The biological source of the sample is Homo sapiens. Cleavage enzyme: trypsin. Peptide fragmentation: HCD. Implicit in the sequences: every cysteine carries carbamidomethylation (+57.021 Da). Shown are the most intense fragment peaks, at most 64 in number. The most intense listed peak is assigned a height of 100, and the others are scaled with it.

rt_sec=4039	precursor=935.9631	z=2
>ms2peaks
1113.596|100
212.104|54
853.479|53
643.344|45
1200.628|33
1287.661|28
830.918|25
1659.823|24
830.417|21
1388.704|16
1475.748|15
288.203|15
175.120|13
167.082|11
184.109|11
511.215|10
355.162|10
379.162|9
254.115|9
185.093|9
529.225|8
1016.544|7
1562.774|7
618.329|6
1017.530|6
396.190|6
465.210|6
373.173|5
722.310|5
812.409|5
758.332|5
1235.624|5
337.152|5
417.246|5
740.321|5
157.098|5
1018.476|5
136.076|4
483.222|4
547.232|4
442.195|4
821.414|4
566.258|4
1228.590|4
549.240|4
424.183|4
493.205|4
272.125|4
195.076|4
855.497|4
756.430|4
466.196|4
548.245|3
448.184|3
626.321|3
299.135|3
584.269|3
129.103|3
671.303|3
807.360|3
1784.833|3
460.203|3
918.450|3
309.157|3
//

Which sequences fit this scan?
PNPSSTSSPYPLPEEIR, confident, 99%

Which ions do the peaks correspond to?
mz,ion
1113.596,y9
212.104,b2
853.479,y7
643.344,y5
1200.628,y10
1287.661,y11
830.918,y15++ M+1
1659.823,y15
830.417,y15++
1388.704,y12
1475.748,y13
288.203,y2
175.120,y1
167.082,int PS-H2O
184.109,a2
379.162,b4-NH3
254.115,int PSS-H2O
185.093,int PS
1016.544,y8
1562.774,y14
396.190,b4
465.210,b5-H2O
373.173,int PSST
758.332,b8
417.246,y3
740.321,b8-H2O
157.098,int PS-CO
136.076,Y immonium
483.222,b5
821.414,y15-H2O++
566.258,b6-H2O
1228.590,b12
272.125,int PSS
195.076,b2-NH3
756.430,y6
466.196,b5-NH3
626.321,y5-NH3
299.135,int NPS
584.269,b6
671.303,b7
460.203,int PSSTS
309.157,b3

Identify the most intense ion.
Peak at m/z 1113.596, assigned y9: the last 9 residues (PYPLPEEIR), charge 1+.

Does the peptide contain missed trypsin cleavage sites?
Zero.